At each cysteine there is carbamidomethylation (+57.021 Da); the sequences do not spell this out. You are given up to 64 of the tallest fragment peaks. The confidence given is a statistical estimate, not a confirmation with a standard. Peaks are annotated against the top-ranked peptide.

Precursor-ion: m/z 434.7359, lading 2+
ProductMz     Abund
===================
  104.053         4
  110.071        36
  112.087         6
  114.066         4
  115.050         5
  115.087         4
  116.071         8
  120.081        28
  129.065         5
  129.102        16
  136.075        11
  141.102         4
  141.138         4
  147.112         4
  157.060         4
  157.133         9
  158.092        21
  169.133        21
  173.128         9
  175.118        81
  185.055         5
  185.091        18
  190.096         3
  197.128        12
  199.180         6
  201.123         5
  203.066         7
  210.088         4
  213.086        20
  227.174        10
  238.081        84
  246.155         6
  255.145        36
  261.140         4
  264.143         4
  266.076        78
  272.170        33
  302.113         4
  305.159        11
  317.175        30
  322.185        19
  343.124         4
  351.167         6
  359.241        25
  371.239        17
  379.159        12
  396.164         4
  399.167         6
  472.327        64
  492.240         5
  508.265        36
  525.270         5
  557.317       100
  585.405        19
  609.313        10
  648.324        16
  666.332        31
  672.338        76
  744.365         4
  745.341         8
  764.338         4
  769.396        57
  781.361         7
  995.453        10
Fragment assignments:
175.118,y1 +R
272.170,y2 +P
371.239,y3 +V
557.317,y4 +W
672.338,y5 +D
769.396,y6 +P
197.128,b2 +VP
158.092,y1-17
255.145,y2-17
169.133,a2
399.167,int. PDW
112.087,immonium R-17
Call: VPDWVPR
Confidence: 0.99
Modified residues: none
Formula: C41H61N11O10
Calculated monoisotopic mass: 867.4603 Da
Error: -3.5 ppm
Explained intensity: 39%
Bonds covered: 6 of 6
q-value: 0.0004
Protein match: Glycosyl hydrolase family 13 catalytic domain-containing protein (HMPREF9195_02128, A0AA87NKE6)
Position in protein: 139-145
Measured neutral mass: 867.457 Da
Residues whose order the peaks leave open: none

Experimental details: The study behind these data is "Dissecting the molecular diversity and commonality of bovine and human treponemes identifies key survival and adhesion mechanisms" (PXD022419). The sample: material: cell pellet. enzyme=trypsin. Analysis was carried out on Q Exactive.